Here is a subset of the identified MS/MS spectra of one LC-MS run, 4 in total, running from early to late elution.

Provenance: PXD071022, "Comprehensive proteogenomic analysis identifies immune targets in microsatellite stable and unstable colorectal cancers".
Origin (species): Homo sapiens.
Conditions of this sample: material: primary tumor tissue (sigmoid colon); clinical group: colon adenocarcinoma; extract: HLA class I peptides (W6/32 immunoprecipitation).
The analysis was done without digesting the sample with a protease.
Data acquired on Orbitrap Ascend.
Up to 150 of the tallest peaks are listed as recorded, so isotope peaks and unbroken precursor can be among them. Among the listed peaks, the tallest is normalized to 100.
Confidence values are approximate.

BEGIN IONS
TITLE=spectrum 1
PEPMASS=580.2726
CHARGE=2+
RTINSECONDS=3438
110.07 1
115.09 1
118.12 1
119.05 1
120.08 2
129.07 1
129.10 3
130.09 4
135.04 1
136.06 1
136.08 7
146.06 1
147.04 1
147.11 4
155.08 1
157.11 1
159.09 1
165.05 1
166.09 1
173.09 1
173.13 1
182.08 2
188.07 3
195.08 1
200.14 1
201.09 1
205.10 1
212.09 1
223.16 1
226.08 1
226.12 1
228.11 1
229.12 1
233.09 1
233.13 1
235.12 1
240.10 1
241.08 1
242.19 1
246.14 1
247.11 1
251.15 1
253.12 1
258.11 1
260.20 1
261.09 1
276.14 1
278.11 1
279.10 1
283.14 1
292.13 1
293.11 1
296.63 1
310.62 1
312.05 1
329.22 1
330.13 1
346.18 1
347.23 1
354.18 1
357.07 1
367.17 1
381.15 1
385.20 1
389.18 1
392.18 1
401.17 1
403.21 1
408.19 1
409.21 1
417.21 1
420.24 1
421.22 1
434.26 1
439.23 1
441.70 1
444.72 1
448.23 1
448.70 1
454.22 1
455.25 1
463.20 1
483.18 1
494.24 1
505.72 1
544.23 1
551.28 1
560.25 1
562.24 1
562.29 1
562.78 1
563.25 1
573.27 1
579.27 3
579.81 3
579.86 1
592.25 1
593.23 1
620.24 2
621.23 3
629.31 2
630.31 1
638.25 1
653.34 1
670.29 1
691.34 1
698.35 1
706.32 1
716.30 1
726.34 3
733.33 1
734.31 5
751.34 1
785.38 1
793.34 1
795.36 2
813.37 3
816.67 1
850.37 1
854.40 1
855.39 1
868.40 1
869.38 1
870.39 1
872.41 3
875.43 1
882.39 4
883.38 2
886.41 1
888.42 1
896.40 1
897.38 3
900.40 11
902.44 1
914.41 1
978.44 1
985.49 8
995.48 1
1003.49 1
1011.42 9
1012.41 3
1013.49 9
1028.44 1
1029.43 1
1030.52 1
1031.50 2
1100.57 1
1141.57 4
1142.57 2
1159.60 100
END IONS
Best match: QENEHIYNL
Reliability: secure
Elemental formula: C50H74N14O18
Assigned peaks: imm. H at 110.07, imm. Y at 136.08, y2-NH3 at 229.12, b2-H2O at 240.10, b2-NH3 at 241.08, y2 at 246.14, b2 at 258.11, b5-H2O^2 at 310.62, b6-H2O^2 at 367.17, y3-NH3 at 392.18, y3 at 409.21, b7-H2O^2 at 448.70, b4-H2O at 483.18, b8-H2O^2 at 505.72, b5-H2O at 620.24, b5-NH3 at 621.23, b5 at 638.25, b6-H2O at 733.33, b6-NH3 at 734.31, b6 at 751.34, a7 at 886.41, b7-H2O at 896.40, b7-NH3 at 897.38, y7 at 902.44, b7 at 914.41, b8-NH3 at 1011.42, b8 at 1028.44, y8 at 1031.50
Probably mixed in: AEEAEPQGAAW [z=2] - b2 at 201.09, y1 at 205.10, y2 at 276.14, b3 at 330.13, b4 at 401.17, y6 at 629.31, b9 at 883.38

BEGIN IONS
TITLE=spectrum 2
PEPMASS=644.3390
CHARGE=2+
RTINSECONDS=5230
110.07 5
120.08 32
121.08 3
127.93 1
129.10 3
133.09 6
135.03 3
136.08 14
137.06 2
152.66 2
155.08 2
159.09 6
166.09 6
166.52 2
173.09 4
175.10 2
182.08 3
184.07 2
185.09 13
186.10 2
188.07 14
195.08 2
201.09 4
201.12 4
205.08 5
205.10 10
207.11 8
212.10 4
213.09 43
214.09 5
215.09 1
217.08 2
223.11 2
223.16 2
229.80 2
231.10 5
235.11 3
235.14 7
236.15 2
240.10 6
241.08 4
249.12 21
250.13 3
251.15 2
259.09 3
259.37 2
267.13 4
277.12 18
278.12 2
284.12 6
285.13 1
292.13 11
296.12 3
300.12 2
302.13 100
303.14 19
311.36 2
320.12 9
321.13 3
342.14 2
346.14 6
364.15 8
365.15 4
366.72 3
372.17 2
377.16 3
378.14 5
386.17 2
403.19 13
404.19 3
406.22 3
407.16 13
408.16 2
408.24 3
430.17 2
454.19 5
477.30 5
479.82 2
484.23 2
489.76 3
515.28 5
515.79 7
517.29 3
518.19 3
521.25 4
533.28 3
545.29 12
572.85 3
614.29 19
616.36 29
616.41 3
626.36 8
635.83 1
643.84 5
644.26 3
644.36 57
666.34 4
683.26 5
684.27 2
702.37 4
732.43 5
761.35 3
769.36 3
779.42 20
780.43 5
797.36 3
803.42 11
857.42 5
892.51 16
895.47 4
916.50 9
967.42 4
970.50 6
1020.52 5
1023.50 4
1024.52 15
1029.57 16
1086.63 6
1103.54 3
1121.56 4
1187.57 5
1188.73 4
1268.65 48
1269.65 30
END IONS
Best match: EELLTNNRIW
Reliability: probable
Elemental formula: C57H90N16O18
Assigned peaks: imm. W at 159.09, y1 at 205.10, a2 at 231.10, b2-H2O at 241.08, b2 at 259.09, b3 at 372.17, b9-H2O^2 at 533.28, p-NH3^2 at 635.83, y5 at 702.37, y6 at 803.42, y7 at 916.50, b8 at 970.50

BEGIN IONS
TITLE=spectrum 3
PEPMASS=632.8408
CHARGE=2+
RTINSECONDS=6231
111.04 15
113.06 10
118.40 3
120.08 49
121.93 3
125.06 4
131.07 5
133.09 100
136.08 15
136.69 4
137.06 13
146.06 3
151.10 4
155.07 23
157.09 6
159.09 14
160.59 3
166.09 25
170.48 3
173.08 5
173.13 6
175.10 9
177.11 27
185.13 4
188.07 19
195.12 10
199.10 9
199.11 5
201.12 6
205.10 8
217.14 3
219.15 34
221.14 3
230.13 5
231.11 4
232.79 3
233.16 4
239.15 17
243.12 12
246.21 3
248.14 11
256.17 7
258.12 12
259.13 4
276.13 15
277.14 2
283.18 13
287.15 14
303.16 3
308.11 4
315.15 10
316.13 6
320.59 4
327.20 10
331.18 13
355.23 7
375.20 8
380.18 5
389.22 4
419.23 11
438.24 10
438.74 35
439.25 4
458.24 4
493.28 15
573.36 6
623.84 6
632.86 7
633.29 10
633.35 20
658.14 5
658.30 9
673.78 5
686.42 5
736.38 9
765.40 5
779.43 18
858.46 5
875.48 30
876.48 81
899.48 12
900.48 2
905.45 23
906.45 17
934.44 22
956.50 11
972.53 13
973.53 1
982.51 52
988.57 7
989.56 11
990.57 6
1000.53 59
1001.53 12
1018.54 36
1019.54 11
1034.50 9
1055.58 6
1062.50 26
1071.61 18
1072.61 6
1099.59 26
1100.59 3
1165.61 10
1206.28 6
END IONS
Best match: VFIGRYYTVF
Reliability: secure
Elemental formula: C64H89N13O14
Assigned peaks: imm. F at 120.08, imm. Y at 136.08, y1 at 166.09, a2 at 219.15, b5 at 573.36, b7 at 899.48, b7 M+1 at 900.48, y7 at 905.45, y7 M+1 at 906.45, a8 at 972.53, a8 M+1 at 973.53, b8-H2O at 982.51, b8 at 1000.53, b8 M+1 at 1001.53, y8 at 1018.54, y8 M+1 at 1019.54, a9 at 1071.61, a9 M+1 at 1072.61, b9 at 1099.59, b9 M+1 at 1100.59, y9 at 1165.61
Probably mixed in: GEWERYIQW [z=2] - y1 at 205.10, b5 at 658.30, y5 at 765.40, b7 at 934.44, b8 at 1062.50

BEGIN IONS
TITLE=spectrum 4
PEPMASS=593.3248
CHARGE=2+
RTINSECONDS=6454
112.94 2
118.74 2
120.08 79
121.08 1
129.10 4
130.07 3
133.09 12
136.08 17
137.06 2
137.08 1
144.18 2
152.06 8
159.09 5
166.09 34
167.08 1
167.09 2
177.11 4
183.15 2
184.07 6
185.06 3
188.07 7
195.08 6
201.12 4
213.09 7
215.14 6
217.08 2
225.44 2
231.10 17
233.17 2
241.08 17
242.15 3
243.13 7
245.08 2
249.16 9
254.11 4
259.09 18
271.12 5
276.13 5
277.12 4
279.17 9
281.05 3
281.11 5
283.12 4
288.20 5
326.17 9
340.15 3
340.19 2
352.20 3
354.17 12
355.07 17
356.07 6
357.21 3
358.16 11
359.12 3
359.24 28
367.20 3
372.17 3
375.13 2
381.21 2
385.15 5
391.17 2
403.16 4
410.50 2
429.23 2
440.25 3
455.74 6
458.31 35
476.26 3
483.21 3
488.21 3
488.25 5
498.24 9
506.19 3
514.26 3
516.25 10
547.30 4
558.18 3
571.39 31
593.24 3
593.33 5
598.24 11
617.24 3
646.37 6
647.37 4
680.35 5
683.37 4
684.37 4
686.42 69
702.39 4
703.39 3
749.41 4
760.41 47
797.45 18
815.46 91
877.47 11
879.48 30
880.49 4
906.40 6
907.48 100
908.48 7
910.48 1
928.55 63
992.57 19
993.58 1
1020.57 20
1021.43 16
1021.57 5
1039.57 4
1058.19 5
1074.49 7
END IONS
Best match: RYVGAVGGFLF
Reliability: secure
Elemental formula: C58H84N14O13
Assigned peaks: imm. F at 120.08, imm. F M+1 at 121.08, imm. Y at 136.08, imm. Y M+1 at 137.08, y1 at 166.09, y1 M+1 at 167.09, y2 at 279.17, b7^2 at 352.20, b4 at 476.26, b5 at 547.30, b6 at 646.37, b6 M+1 at 647.37, b8 at 760.41, a9 at 879.48, a9 M+1 at 880.49, b9 at 907.48, b9 M+1 at 908.48, a10 at 992.57, a10 M+1 at 993.58, b10 at 1020.57, b10 M+1 at 1021.57
Probably mixed in: EEIEDLVARL [z=2] - b2 at 259.09, y2 at 288.20, y3 at 359.24, b3 at 372.17, y4 at 458.31, y5 at 571.39, y6 at 686.42, y7 at 815.46, y8 at 928.55